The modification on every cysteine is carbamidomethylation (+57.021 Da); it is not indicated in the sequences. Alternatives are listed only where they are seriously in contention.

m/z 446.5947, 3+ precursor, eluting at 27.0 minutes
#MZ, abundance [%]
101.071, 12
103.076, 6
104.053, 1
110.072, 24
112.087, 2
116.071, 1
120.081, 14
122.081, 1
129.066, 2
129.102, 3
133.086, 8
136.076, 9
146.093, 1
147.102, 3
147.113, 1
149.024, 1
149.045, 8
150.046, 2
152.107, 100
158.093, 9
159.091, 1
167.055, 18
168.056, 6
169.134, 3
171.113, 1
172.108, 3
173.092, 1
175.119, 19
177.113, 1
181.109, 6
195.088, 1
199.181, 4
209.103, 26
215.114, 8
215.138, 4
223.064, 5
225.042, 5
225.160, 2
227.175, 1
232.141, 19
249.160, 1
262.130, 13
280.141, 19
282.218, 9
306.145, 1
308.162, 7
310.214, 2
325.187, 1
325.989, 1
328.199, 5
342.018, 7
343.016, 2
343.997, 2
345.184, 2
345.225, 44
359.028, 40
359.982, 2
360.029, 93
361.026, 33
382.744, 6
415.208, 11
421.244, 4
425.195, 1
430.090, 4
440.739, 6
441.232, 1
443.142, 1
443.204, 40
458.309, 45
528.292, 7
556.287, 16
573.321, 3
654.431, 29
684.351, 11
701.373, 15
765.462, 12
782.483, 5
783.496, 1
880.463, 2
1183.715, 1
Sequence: HAAYIQK(+68.03)ILGR
Probability correct: 99%
Other possibilities: -
Elemental formula: C62H100N18O15; Calculated mass: 1336.7616 Da; Matched intensity: 49%; From protein: Mannitol-1-phosphate 5-dehydrogenase (mtlD, Q8XDG9); Precursor neutral mass: 1336.762 Da
Identified fragments:
- 101.071: imm. Q
- 110.072: imm. H
- 112.087: imm. R-NH3
- 136.076: imm. Y
- 158.093: y1-NH3
- 171.113: int LG
- 175.119: y1
- 181.109: a2
- 199.181: int IL-CO
- 209.103: b2
- 215.114: y2-NH3
- 227.175: int IL
- 232.141: y2
- 262.130: b3-H2O
- 280.141: b3
- 282.218: int K(+68.03)I-CO
- 306.145: int AAY
- 310.214: int K(+68.03)I
- 325.187: int QK(+68.03)
- 328.199: y3-NH3
- 345.225: y3
- 415.208: a4
- 425.195: b4-H2O
- 440.739: b7++
- 443.204: b4
- 458.309: y4
- 528.292: a5
- 556.287: b5
- 654.431: y5
- 684.351: b6
- 765.462: y6-NH3
- 782.483: y6
- 880.463: b7

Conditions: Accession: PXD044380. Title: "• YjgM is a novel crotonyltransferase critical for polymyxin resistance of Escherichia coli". Sampled organism(s): Escherichia coli. Experimental condition: material: whole-cell protein; genotype: wild type; extract: crotonyl-lysine peptide enrichment. Peptides were produced with trypsin as the protease. Acquisition: HCD on Q Exactive.